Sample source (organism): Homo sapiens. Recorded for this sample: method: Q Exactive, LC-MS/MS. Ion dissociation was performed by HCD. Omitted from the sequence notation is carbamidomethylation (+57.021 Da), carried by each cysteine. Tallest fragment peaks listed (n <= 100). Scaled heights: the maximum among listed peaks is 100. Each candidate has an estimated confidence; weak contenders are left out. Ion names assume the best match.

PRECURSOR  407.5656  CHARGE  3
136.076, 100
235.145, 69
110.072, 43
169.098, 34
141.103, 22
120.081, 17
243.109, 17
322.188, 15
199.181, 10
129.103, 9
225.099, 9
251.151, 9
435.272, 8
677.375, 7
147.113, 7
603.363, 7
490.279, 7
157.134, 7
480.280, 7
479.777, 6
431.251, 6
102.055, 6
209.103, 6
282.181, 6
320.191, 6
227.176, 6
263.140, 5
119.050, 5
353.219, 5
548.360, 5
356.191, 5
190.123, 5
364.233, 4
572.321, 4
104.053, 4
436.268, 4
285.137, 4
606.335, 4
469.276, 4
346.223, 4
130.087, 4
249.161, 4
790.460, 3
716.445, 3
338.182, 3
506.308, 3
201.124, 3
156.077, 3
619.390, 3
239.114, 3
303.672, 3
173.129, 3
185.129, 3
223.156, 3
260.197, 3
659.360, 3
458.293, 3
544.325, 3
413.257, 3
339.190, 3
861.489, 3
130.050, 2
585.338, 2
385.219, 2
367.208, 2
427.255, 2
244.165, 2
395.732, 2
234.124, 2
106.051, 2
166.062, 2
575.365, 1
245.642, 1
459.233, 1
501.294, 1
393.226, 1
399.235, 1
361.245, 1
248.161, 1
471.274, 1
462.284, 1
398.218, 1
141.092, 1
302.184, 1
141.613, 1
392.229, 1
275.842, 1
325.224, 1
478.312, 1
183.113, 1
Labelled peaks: 106.051 -> y1+, 243.109 -> y2+, 356.191 -> y3+, 469.276 -> y4+, 235.145 -> y4++, 606.335 -> y5+, 303.672 -> y5++, 677.375 -> y6+, 339.190 -> y6++, 790.460 -> y7+, 395.732 -> y7++, 861.489 -> y8+, 431.251 -> y8++, 479.777 -> y9++, 263.140 -> b2+, 225.099 -> y2-H2O+, 338.182 -> y3-H2O+, 659.360 -> y6-H2O+, 141.103 -> int PA-CO, 157.134 -> int AI-CO, 169.098 -> int PA, 185.129 -> int AI, 199.181 -> int LI-CO, 209.103 -> int AH, 223.156 -> int HL-CO, 227.176 -> int LI, 251.151 -> int HL, 282.181 -> int PAI, 322.188 -> int IAH, 353.219 -> int PAIA, 364.233 -> int HLI, 393.226 -> int AIAH, 435.272 -> int IAHL, 490.279 -> int PAIAH, 501.294 -> int HLIH, 603.363 -> int PAIAHL, 110.072 -> immonium H, 136.076 -> immonium Y, 480.280 -> y9++ 13C
Proposed sequence: YVPAIAHLIHS, probability 0.99
Modifications: none; Molecular formula: C58H89N15O14; Monoisotopic mass: 1219.6713 Da; Mass error: +3.0 ppm; Matched intensity: 75%; Cleavages seen: 9 of 10; From protein: Probable serine carboxypeptidase CPVL (CPVL, Q9H3G5); Species: Homo sapiens; Observed mass: 1219.675 Da